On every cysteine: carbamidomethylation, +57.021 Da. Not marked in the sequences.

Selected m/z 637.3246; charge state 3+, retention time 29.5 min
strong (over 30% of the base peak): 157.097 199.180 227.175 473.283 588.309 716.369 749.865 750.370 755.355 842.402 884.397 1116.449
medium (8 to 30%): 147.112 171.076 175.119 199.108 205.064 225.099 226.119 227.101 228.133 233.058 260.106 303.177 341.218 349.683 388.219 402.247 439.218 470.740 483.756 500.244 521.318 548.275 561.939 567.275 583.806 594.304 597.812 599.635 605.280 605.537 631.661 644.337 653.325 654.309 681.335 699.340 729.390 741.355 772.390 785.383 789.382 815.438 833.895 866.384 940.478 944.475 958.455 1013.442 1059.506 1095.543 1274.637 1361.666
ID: LLNAHSSKDEVQN[Deamidated]AVQR
Reliability: 0.99
Intensity explained: 59%
Backbone bonds with an ion: 16 of 16
Protein match: Collagen alpha-3(VI) chain (COL6A3, P12111)
Residues: 1285-1301
Taxon: Homo sapiens
Measured neutral mass: 1908.952 Da
Peak labels:
175.119  y1
199.180  a2
225.099  int(HS)
227.175  b2
228.133  int(LN)
303.177  y2
341.218  b3
402.247  y3
473.283  y4
483.756  b9++
548.275  b10++
561.939  y15+++
588.309  y5
594.304  y10++
597.812  b11++
599.635  y16+++
653.325  b12-NH3++
681.335  y12++
699.340  y6-NH3
716.369  y6
741.355  y13-NH3++
749.865  y13++
750.370  y13++ isotope
785.383  y14++
815.438  y7
833.895  y15-NH3++
842.402  y15++
944.475  y8
1059.506  y9
1095.543  b10
1274.637  y11
1361.666  y12

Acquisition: This one is from Homo sapiens. Recorded for this sample: material: lung tissue; clinical group: lung adenocarcinoma tumor; method: nanoLC-MS/MS, Q Exactive Plus, data-dependent, label-free. Fragmentation used: HCD.